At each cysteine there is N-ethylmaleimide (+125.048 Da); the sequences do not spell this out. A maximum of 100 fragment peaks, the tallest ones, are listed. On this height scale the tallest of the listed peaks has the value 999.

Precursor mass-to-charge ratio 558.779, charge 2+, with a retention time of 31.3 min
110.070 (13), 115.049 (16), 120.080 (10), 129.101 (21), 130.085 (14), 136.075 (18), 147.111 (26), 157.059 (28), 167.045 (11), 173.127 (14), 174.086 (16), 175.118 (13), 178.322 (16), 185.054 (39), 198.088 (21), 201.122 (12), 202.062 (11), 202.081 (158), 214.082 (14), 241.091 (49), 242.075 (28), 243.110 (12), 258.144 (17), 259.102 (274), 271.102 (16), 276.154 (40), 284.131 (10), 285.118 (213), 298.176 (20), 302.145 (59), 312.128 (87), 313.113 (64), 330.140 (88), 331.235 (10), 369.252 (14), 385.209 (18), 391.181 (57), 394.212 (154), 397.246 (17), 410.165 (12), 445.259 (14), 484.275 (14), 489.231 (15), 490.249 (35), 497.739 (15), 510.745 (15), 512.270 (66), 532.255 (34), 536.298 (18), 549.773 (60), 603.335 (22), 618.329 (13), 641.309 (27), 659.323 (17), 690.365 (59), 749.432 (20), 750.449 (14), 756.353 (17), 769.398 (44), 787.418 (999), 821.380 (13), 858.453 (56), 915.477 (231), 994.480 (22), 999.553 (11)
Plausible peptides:
1. SNGAPSLVDEK (secure)
Mods: none; Matched intensity: 81%; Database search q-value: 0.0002; Protein: non-specific serine/threonine protein kinase (FGENESH: predicted gene_1.596, A0A0K3C8B4); Position in protein: 979-989; Organism: Rhodotorula toruloides; Neutral mass: 1115.543 Da
Peak annotations:
y1: 147.111
y2: 276.154
y3: 391.181
y4: 490.249
y5: 603.335
y6: 690.365
y7: 787.418
y7^2: 394.212
y8: 858.453
y9: 915.477
b2: 202.081
b3: 259.102
b4: 330.140
y1-18: 129.101
y1-17: 130.085
y2-18: 258.144
y7-18: 769.398
y7-18^2: 385.209
b2-17: 185.054
b3-18: 241.091
b3-17: 242.075
b4-18: 312.128
b4-17: 313.113
b5-17: 410.165
a2: 174.086
a4: 302.145
parent-18^2: 549.773
internal-SL-28: 173.127
internal-SL: 201.122
internal-NGA: 243.110
internal-PSL: 298.176
internal-PSLV: 397.246
internal-PSLVD: 512.270
internal-PSLVDE: 641.309

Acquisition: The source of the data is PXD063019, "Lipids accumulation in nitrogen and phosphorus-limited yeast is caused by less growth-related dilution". Species listed for the study: Yarrowia lipolytica and Rhodotorula toruloides. Conditions of this sample: strain: IFO0880; material: cells; method: label-free data-dependent acquisition, Orbitrap Fusion Lumos. Peptides were generated by digestion with trypsin. These are HCD spectra.